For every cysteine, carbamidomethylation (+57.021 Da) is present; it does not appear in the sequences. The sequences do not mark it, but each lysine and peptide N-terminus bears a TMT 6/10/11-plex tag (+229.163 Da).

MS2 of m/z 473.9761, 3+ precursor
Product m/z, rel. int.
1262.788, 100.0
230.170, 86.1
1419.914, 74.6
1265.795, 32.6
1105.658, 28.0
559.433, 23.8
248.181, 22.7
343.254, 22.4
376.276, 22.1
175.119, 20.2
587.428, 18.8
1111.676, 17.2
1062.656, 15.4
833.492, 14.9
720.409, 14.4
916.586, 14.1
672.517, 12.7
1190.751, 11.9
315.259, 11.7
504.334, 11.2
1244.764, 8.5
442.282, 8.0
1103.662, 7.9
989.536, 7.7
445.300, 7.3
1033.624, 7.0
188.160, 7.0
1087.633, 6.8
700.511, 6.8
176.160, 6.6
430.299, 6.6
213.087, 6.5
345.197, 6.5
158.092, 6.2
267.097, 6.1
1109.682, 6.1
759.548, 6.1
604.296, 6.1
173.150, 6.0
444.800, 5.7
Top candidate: KISEAGK (low); alternatively KLSEAGK (low)
The sequence fits with Ile and with Leu.
Measured neutral mass: 1418.906 Da
Annotation for the first candidate: 376.276 is y1; 504.334 is y3; 720.409 is y5; 833.492 is y6; 587.428 is b1; 700.511 is b2; 916.586 is b4; 559.433 is a1; 672.517 is a2; 759.548 is a3; 1419.914 is parent; 230.170 is tag ion

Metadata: Sample conditions: organism: Eulimnogammarus cyaneus; material: whole body; mixed conditions: heat shock (24.6 °C, 24 h), control 6 °C before and after exposition, pooled reference. The sample was digested using trypsin. MS used: Q Exactive. Fragment peaks have been charge-reduced to 1+ wherever their charge could be determined.